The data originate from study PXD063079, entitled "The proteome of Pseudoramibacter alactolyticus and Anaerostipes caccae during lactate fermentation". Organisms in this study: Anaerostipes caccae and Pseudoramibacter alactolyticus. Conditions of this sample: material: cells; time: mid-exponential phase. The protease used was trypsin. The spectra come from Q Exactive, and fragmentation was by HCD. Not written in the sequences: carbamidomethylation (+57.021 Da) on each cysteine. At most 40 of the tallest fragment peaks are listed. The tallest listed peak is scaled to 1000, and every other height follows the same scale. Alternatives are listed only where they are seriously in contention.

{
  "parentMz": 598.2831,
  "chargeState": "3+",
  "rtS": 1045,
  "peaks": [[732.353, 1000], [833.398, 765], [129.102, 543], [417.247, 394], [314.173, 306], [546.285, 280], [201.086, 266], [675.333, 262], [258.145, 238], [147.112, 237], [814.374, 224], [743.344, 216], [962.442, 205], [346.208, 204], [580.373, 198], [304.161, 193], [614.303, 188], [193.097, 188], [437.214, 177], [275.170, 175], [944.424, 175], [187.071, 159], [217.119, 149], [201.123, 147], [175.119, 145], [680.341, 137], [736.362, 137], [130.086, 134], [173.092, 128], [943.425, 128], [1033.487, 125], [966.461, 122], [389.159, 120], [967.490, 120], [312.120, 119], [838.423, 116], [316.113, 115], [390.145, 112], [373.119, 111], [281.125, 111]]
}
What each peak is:
y1-H2O	129.102
y1-NH3	130.086
y1	147.112
internal EA-CO	173.092
internal GE	187.071
internal EA	201.086
y2-NH3	258.145
y2	275.170
internal IEA	314.173
internal GEE	316.113
y3	346.208
b4-NH3	373.119
b4	390.145
y4	417.247
y5	546.285
b6-NH3	614.303
y6	675.333
y7	732.353
b7-NH3	743.344
b8-NH3	814.374
y8	833.398
b9-NH3	943.425
y9-H2O	944.424
y9	962.442
y10	1033.487
Peptide call: QGGM[Oxidation]KIEAETGEEAAQK, probability 0.99
Mods: oxidation on M4; Share of listed intensity explained: 75%; Cleavages seen: 11 of 16; Protein match: Electron transfer flavoprotein small subunit (etfB, E6MI06); Protein positions: 239-255; Precursor neutral mass: 1791.827 Da; Residues whose order the peaks leave open: Q1-M4, K5-E7